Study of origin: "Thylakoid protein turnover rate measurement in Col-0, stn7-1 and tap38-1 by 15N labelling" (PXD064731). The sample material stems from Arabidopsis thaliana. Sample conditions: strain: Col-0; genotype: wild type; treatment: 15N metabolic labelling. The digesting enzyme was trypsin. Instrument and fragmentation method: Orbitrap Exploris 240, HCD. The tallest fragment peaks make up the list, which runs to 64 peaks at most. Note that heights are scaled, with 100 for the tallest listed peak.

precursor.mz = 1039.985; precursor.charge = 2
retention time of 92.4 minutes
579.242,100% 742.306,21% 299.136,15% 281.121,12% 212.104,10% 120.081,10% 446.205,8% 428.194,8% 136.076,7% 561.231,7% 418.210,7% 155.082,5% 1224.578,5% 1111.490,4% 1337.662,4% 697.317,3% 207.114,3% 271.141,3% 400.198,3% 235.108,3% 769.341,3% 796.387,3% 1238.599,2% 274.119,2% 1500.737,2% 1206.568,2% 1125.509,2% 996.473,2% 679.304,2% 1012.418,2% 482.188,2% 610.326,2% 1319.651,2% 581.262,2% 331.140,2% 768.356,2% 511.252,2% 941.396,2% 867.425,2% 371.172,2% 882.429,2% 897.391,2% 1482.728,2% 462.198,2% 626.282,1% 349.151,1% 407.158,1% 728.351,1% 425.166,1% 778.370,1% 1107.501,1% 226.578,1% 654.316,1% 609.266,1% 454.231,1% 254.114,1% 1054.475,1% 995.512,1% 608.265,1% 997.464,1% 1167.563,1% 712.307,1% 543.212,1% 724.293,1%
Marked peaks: 425.17 is y4+, 482.19 is y5+, 579.24 is y6+, 742.31 is y7+, 610.33 is b7+, 796.39 is b9+, 867.43 is b10+, 996.47 is b11+, 1111.49 is b12+, 1224.58 is b13+, 1337.66 is b14+, 1500.74 is b15+, 407.16 is y4-H2O+, 561.23 is y6-H2O+, 724.29 is y7-H2O+, 778.37 is b9-H2O+, 1206.57 is b13-H2O+, 1319.65 is b14-H2O+, 1482.73 is b15-H2O+, 155.08 is int. GP, 207.11 is int. SF-CO, 212.10 is int. PGG, 235.11 is int. SF, 299.14 is int. PGGS, 349.15 is int. GGSF, 446.21 is int. PGGSF, 120.08 is imm F, 136.08 is imm Y
Putative IDs:
* VAGDGPLGEAEDLLYPGGSFD, 99%
Calculated mass: 2077.9480 Da; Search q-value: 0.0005; Observed mass: 2077.955 Da